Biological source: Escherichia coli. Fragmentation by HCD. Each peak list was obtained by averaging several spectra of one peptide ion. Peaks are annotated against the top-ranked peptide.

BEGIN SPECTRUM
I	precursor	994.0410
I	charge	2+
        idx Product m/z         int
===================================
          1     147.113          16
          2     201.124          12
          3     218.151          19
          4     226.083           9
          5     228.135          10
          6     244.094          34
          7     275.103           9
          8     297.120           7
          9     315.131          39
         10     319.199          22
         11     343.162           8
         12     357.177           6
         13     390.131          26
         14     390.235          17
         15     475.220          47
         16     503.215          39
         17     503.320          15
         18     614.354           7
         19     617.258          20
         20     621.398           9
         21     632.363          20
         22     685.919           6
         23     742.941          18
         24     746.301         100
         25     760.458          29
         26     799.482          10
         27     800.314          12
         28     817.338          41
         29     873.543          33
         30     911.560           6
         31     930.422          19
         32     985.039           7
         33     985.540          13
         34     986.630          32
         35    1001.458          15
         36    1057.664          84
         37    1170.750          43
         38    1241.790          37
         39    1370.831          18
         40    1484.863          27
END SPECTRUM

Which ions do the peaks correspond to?
* 147.11 = y1
* 201.12 = y2-NH3
* 218.15 = y2
* 226.08 = int NE-H2O
* 228.14 = int IN
* 244.09 = int NE
* 275.10 = b2
* 297.12 = int NEA-H2O
* 315.13 = int NEA
* 319.20 = y3
* 343.16 = int DIN
* 357.18 = int INE
* 390.13 = b3
* 390.24 = y4
* 475.22 = a4
* 503.22 = b4
* 503.32 = y5
* 614.35 = y6-H2O
* 617.26 = b5
* 621.40 = y12++
* 632.36 = y6
* 685.92 = y13++
* 742.94 = y14++
* 746.30 = b6
* 760.46 = y7
* 799.48 = y15++
* 800.31 = b7-NH3
* 817.34 = b7
* 873.54 = y8
* 930.42 = b8
* 985.04 = precursor-H2O++
* 985.54 = precursor-NH3++
* 986.63 = y9
* 1001.46 = b9
* 1057.66 = y10
* 1170.75 = y11
* 1241.79 = y12
* 1370.83 = y13
* 1484.86 = y14

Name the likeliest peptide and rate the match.
1. Q[Gln->pyro-Glu]YDINEAIALLKELATAK (prob. 0.99)